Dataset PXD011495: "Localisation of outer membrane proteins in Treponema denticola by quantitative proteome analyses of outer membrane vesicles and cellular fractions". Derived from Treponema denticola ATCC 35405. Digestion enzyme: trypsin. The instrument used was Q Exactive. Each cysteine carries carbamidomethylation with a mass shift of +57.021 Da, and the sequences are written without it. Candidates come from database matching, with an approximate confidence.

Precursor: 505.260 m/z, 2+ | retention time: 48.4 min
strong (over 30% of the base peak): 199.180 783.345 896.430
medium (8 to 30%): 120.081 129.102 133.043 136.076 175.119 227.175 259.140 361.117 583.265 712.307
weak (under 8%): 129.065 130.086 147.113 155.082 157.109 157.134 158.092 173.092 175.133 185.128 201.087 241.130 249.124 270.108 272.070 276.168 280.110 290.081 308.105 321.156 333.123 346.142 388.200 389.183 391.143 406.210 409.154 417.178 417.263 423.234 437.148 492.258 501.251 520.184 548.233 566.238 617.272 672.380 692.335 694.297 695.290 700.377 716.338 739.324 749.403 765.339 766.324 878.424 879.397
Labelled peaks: 175.119 (y1 +R), 276.168 (y2 +T), 423.234 (y3 +F), 583.265 (y4 +C), 712.307 (y5 +E), 783.345 (y6 +A), 896.430 (y7 +L), 227.175 (b2 +IL), 157.109 (y1-H2O), 158.092 (y1-NH3), 259.140 (y2-NH3), 406.210 (y3-NH3), 566.238 (y4-NH3), 694.297 (y5-H2O), 765.339 (y6-H2O), 766.324 (y6-NH3), 878.424 (y7-H2O), 879.397 (y7-NH3), 716.338 (b6-H2O), 199.180 (a2), 157.134 (internal-LA-CO), 173.092 (internal-AE-CO), 185.128 (internal-LA), 201.087 (internal-AE), 249.124 (internal-FT), 272.070 (internal-EC-H2O), 280.110 (internal-CF-CO), 290.081 (internal-EC), 308.105 (internal-CF), 361.117 (internal-AEC), 391.143 (internal-CFT-H2O), 409.154 (internal-CFT), 437.148 (internal-ECF), 120.081 (immonium F), 133.043 (immonium C(cam))
Potential peptides: {"ILAECFTR": "high, 99%"}
Modified residues: only the fixed ones; Molecular formula: C44H72N12O13S; Share of listed intensity explained: 83%; Bond coverage: 7 of 7; Order taken from the database: none